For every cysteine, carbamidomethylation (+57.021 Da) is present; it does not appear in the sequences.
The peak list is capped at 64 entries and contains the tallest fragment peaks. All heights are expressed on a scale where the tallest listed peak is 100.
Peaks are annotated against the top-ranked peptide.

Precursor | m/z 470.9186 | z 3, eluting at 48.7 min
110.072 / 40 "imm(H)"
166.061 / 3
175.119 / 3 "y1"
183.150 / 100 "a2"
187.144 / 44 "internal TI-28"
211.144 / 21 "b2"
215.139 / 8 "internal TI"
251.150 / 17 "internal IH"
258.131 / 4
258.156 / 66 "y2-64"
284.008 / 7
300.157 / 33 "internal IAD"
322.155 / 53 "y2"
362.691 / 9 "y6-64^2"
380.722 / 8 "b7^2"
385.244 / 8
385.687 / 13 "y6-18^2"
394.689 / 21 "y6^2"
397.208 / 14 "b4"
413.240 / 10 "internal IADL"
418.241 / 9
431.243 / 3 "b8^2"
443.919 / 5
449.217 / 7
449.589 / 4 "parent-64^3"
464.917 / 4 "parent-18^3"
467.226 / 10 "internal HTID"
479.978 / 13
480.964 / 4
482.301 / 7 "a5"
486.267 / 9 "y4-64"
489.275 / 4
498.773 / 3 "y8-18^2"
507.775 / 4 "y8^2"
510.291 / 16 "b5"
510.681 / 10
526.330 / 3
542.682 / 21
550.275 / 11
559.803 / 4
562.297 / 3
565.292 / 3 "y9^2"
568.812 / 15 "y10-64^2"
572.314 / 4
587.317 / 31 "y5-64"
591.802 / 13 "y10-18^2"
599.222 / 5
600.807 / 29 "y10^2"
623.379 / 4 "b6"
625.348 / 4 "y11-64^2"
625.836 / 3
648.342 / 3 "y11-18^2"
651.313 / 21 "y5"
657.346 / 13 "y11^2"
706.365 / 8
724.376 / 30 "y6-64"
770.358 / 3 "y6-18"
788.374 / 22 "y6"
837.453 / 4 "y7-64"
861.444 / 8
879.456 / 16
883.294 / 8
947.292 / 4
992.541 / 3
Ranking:
#1 PIADLIHTIDM(ox)R 0.99
Modifications: oxidation on M11
Calculated mass: 1409.7337 Da
Explained intensity: 80%
Taxon: Homo sapiens
Precursor neutral mass: 1409.734 Da
Order not shown by the fragments: I9-D10

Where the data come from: The specimen is from Homo sapiens. Fragmentation mode: HCD.